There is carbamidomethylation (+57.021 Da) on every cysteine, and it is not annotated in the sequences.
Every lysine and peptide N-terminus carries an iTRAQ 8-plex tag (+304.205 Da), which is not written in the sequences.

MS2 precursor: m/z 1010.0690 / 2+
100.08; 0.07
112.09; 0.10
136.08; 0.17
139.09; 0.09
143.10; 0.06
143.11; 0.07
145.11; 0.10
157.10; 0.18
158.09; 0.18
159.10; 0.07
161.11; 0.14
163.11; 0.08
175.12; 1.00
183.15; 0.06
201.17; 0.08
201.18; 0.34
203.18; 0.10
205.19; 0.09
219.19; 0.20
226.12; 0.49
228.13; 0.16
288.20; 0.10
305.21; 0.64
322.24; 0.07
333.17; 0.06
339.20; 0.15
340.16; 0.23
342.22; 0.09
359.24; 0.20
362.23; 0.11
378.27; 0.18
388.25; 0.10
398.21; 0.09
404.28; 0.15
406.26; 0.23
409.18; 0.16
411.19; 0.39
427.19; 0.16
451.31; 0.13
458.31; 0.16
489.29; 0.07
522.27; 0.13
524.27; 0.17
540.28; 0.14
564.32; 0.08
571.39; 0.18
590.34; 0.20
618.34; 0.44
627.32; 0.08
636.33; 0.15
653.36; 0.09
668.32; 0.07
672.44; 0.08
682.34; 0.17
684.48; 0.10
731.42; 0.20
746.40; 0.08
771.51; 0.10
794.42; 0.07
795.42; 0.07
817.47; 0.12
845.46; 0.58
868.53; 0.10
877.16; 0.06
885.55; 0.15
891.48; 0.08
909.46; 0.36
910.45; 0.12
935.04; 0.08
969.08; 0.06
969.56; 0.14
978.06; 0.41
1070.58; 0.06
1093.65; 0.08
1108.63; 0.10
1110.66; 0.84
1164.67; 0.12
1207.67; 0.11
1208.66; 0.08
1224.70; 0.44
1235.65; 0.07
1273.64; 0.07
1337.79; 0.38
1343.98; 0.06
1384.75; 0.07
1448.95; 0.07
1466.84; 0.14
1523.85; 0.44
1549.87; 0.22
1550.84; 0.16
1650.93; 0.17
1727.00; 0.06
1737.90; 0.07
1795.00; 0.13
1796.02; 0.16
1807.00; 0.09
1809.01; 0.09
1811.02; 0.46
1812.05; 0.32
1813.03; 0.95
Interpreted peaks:
y1 +R 175.12
y2 +L 288.20
y3 +A 359.24
y4 +V 458.31
y5 +I 571.39
y6 +I 684.48
y7 +S 771.51
y8 +N 885.55
y10 +PQ 1110.66
y11 +N 1224.70
y12 +I 1337.79
y13 +E 1466.84
b1 +T 406.26
b3 +M[+15.9949]E 682.34
b4 +I 795.42
b5 +N 909.46
y1-NH3 158.09
y3-NH3 342.22
y8-NH3 868.53
y11-NH3 1207.67
y14-CH4SO 1549.87
b3-CH4SO 618.34
b4-CH4SO 731.42
b5-CH4SO 845.46
b7-CH4SO 1070.58
a1 378.27
precursor-CH4SO^2 978.06
internal NPQ 340.16
internal PQNS 427.19
internal PQNSI 540.28
internal PQNSII 653.36
Imm-R-NH3 112.09
Peptide call: TM[+15.9949]EINPQNSIIVALR 99%
Error: +4.8 ppm; Intensity explained: 44%; Backbone bonds with an ion: 13 of 14; Neutral mass: 2018.123 Da

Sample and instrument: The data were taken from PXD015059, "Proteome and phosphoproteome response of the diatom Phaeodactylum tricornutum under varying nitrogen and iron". Organism: Phaeodactylum tricornutum. Enzyme: trypsin. Source instrument: LTQ Orbitrap Velos.